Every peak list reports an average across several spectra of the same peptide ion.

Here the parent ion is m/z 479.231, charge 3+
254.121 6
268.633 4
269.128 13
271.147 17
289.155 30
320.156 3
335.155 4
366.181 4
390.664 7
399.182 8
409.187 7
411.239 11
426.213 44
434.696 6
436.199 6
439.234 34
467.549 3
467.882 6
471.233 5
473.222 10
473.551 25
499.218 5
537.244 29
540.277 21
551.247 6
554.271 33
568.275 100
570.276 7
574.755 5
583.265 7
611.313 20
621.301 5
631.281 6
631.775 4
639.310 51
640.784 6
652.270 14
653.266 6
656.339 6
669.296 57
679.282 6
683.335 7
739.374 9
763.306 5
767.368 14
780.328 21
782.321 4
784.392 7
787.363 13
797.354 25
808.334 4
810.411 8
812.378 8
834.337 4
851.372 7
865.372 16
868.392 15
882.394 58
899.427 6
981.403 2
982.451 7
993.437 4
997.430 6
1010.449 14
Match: RNPAEAQDQHGGR - 0.99
PTMs: none
Formula: C56H90N24O21
Ion assignments: 568.275 = b5, 882.394 = b8, 669.296 = y6, 639.310 = b6, 426.213 = y4, 439.234 = b4, 554.271 = y5, 289.155 = y3, 537.244 = y5-NH3, 797.354 = y7, 473.551 = parent-NH3+++, 540.277 = a5, 780.328 = y7-NH3, 611.313 = a6, 271.147 = b2, 865.372 = b8-NH3, 868.392 = y8, 652.270 = y6-NH3, 767.368 = b7, 1010.449 = b9, 269.128 = y5-NH3++, 411.239 = a4, 473.222 = parent-H2O+++, 739.374 = a7, 399.182 = y7++, 390.664 = y7-NH3++, 982.451 = a9, 583.265 = y11++, 409.187 = y4-NH3, 851.372 = y8-NH3, 434.696 = y8++, 997.430 = y9, 254.121 = b2-NH3, 551.247 = b5-NH3, 631.281 = b12++, 653.266 = y6-NH3 iso1, 621.301 = b6-H2O, 574.755 = y11-NH3++, 499.218 = y9++, 631.775 = y12-NH3++, 335.155 = y6++, 320.156 = b6++

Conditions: Sample source (organism): Zea mays. Fragmentation | CID.